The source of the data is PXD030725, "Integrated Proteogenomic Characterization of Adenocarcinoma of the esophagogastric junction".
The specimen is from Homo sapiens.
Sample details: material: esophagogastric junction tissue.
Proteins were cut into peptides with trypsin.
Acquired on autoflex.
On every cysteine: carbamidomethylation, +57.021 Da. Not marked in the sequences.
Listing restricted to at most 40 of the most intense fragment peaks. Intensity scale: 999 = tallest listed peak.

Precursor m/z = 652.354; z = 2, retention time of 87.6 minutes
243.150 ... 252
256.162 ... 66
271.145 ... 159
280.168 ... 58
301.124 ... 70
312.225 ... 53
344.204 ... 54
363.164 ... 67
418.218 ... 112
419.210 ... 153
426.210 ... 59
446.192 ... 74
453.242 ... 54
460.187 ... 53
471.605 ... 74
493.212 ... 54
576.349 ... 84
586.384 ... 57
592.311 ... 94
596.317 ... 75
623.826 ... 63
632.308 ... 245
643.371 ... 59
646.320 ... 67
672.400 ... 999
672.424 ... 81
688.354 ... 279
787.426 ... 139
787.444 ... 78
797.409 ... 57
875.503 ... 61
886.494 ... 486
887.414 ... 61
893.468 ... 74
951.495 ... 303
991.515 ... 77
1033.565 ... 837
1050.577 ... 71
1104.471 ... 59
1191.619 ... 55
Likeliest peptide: [+26.0157]-IMFVDPSLTVR
Probability: 0.35
Fragment ions: 672.40 -> y6, 787.43 -> y7, 886.49 -> y8, 1033.57 -> y9, 271.15 -> b2, 632.31 -> b5, 243.15 -> a2, 493.21 -> internal-MFVD